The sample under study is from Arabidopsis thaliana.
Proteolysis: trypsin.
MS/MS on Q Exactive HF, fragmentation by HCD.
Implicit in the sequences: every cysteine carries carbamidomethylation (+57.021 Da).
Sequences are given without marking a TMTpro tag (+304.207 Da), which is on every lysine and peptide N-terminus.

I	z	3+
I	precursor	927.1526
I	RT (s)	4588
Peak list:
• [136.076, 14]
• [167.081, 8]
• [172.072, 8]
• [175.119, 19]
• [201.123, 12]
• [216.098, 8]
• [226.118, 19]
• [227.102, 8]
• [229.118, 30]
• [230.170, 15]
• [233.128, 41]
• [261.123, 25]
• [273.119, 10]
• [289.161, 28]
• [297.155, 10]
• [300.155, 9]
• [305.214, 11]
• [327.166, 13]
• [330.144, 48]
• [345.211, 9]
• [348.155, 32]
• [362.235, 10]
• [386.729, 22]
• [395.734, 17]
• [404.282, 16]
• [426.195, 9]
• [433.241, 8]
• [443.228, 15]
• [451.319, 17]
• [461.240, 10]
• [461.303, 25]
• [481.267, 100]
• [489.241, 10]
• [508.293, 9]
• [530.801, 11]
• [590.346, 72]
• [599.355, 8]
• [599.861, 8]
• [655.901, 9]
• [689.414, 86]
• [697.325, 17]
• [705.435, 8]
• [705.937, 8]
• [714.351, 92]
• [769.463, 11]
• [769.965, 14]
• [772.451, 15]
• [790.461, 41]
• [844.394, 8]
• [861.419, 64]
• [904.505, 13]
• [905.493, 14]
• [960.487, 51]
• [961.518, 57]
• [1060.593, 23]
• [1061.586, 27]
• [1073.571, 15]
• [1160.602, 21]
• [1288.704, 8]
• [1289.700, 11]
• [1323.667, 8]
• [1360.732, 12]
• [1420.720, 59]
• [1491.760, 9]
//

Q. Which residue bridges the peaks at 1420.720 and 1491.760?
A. The two peaks differ by 71.040; this matches alanine (A), residue mass 71.037.

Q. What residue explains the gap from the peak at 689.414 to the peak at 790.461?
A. The gap is 101.047, which matches threonine (T), residue mass 101.048.

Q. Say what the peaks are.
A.
136.076: immonium Y
172.072: int. NG
175.119: y1
201.123: int. VT
216.098: int. TN
226.118: int. PQ
229.118: int. VE
233.128: int. PY-CO
261.123: int. PY
273.119: int. TNG
289.161: y2
297.155: int. PQA
300.155: int. VEA
305.214: intact tag
330.144: int. PYS-H2O
348.155: int. PYS
362.235: b1
426.195: int. PQAE
461.240: int. PYSI
461.303: b2
489.241: y4
590.346: b3
689.414: b4
697.325: y6-NH3
714.351: y6
772.451: b5-H2O
790.461: b5
844.394: y7-NH3
861.419: y7
904.505: b6
960.487: y8
961.518: b7
1060.593: b8
1073.571: y9
1160.602: y10
1288.704: b10
1289.700: b10+i
1323.667: y11
1420.720: y12
1491.760: y13

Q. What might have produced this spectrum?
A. GVEVTNGVVEAPYSIVFPQAENR
P(correct): 0.90

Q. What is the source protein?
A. Ornithine transcarbamylase, chloroplastic (OTC, O50039), residues 339 to 361; number of other genes with the same peptide: 2.